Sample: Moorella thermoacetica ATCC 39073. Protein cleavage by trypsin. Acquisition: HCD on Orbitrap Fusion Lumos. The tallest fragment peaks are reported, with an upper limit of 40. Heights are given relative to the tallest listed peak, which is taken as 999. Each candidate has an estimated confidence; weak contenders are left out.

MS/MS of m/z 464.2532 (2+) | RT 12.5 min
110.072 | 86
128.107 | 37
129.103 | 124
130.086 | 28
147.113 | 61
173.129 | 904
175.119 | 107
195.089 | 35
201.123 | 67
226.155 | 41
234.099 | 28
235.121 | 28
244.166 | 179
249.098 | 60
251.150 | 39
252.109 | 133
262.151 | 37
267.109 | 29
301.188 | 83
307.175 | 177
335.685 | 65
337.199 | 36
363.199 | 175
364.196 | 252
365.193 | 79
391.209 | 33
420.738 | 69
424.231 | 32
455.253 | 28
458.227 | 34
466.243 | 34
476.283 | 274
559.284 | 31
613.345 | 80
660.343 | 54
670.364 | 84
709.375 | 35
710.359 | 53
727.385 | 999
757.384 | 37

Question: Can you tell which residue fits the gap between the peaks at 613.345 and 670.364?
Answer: Measured gap 57.019 versus residue mass 57.021: a match to glycine (G).

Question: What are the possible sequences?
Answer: SIGGHLTSR
Probability: 99%

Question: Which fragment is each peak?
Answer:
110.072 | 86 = imm. H
128.107 | 37 = ?
129.103 | 124 = ?
130.086 | 28 = ?
147.113 | 61 = ?
173.129 | 904 = a2
175.119 | 107 = y1
195.089 | 35 = internal GH
201.123 | 67 = b2
226.155 | 41 = ?
234.099 | 28 = ?
235.121 | 28 = ?
244.166 | 179 = ?
249.098 | 60 = ?
251.150 | 39 = internal HL
252.109 | 133 = internal GGH
262.151 | 37 = y2
267.109 | 29 = ?
301.188 | 83 = ?
307.175 | 177 = y5^2
335.685 | 65 = y6^2
337.199 | 36 = ?
363.199 | 175 = y3
364.196 | 252 = y7^2
365.193 | 79 = internal IGGH
391.209 | 33 = ?
420.738 | 69 = y8^2
424.231 | 32 = ?
455.253 | 28 = p-H2O^2
458.227 | 34 = ?
466.243 | 34 = ?
476.283 | 274 = y4
559.284 | 31 = ?
613.345 | 80 = y5
660.343 | 54 = ?
670.364 | 84 = y6
709.375 | 35 = y7-H2O
710.359 | 53 = y7-NH3
727.385 | 999 = y7
757.384 | 37 = ?

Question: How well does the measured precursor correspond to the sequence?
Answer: The expected m/z is 464.2540, making the error -1.6 ppm.